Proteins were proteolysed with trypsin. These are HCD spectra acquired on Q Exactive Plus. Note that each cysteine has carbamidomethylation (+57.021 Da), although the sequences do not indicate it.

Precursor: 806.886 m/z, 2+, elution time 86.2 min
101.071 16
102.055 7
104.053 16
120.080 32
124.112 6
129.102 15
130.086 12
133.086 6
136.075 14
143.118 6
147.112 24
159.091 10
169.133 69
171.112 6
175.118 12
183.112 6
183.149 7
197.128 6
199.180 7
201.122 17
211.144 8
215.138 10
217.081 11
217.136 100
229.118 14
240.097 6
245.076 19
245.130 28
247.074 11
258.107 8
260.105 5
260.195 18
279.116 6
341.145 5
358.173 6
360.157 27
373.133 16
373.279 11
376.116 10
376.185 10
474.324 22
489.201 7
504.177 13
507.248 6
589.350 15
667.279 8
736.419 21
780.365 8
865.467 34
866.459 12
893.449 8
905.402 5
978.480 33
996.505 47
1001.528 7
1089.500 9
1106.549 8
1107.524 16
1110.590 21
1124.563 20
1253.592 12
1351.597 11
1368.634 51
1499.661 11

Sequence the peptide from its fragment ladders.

In neutral form, the 2+ precursor at m/z 806.886 has a mass of 1611.757 Da.

y series, read from the C-terminus, beginning at water plus a proton (19.018):
y1 147.112: +128.094 = K
y2 260.195: +113.083 = L/I
y3 373.279: +113.084 = L/I
y4 474.324: +101.045 = T
y5 589.350: +115.026 = D
y6 736.419: +147.069 = F
y7 865.467: +129.048 = E
y8 996.505: +131.038 = M
y9 1124.563: +128.058 = Q
y10 1253.592: +129.029 = E
y11 1368.634: +115.042 = D
y12 1499.661: +131.027 = M
Whole peptide (MH+) minus the last y ion: 113.10 = L/I

b ions: N-terminus first, starting mass one proton (1.007):
b2 245.130: +244.123 = a gap consistent with F + P, or L/I + M
b3 360.157: +115.027 = D
b4 489.201: +129.044 = E

The assignment is IMDEQMEFDTLLK, and calculation gives its mass as 1611.752 Da. Telling L from I takes more than these masses.

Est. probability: 99%
Peak identities:
101.071 immonium Q
102.055 immonium E
104.053 immonium M
120.080 immonium F
129.102 y1-H2O
130.086 y1-NH3
147.112 y1
197.128 int TL-H2O
215.138 int TL
217.081 int DT
217.136 a2
240.097 int EQ-H2O
245.076 int DE
245.130 b2
247.074 int MD
258.107 int EQ
260.105 int QM
260.195 y2
360.157 b3
373.133 int DEQ
373.279 y3
376.116 int MDE
474.324 y4
489.201 b4
504.177 int MDEQ
589.350 y5
736.419 y6
865.467 y7
978.480 y8-H2O
996.505 y8
1106.549 y9-H2O
1107.524 y9-NH3
1124.563 y9
1253.592 y10
1351.597 y11-NH3
1368.634 y11
1499.661 y12